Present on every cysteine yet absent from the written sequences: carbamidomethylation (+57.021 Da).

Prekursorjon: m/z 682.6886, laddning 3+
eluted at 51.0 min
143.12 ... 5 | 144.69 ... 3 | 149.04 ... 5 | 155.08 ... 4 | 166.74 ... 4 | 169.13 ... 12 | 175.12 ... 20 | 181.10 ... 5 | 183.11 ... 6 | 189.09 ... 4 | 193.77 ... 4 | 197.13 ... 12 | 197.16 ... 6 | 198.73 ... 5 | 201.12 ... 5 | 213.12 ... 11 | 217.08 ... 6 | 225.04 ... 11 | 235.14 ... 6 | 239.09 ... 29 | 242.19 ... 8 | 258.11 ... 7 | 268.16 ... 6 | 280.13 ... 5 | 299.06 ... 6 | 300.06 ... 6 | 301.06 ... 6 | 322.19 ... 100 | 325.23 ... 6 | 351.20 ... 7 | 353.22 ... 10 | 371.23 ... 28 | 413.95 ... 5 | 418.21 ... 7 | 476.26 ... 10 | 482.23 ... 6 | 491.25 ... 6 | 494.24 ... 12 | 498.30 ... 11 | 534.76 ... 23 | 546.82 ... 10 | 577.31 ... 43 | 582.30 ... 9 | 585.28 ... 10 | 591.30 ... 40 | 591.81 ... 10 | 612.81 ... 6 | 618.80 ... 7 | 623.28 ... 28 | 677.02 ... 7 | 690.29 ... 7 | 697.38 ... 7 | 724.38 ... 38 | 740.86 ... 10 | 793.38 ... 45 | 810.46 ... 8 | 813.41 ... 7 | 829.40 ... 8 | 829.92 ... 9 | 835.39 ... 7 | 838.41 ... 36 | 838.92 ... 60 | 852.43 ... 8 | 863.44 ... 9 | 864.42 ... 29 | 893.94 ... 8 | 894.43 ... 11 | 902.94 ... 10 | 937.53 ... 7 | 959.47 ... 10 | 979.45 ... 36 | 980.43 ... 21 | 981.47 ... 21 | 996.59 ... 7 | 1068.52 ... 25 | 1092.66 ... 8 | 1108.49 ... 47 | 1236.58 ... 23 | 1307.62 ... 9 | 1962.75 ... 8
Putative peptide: KLEPVATAKEDAGLEGDFR
Est. probability: 99%
Lower-ranked matches: none found
PTMs: none
Chemical formula: C89H144N24O31
Matched intensity: 52%
Neutral mass: 2045.044 Da
Peak assignments: int. PV-CO at 169.13 | y1 at 175.12 | int. PV at 197.13 | b2 at 242.19 | int. PVA at 268.16 | y2 at 322.19 | b3-H2O at 353.22 | b3 at 371.23 | y4 at 494.24 | b11++ at 591.81 | y11++ at 618.80 | y5 at 623.28 | prec-NH3+++ at 677.02 | y7 at 793.38 | b8 at 810.46 | y16-H2O++ at 829.40 | y16++ at 838.41 | y16++ iso1 at 838.92 | y8 at 864.42 | y17-H2O++ at 893.94 | y17-NH3++ at 894.43 | y17++ at 902.94 | y18++ at 959.47 | y9 at 979.45 | y10 at 1108.49 | y11 at 1236.58 | y12 at 1307.62

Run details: The sample analysed here came from Homo sapiens. Experimental condition: material: extracellular vesicles from monocyte-derived macrophages. Enzyme: trypsin. These are HCD spectra.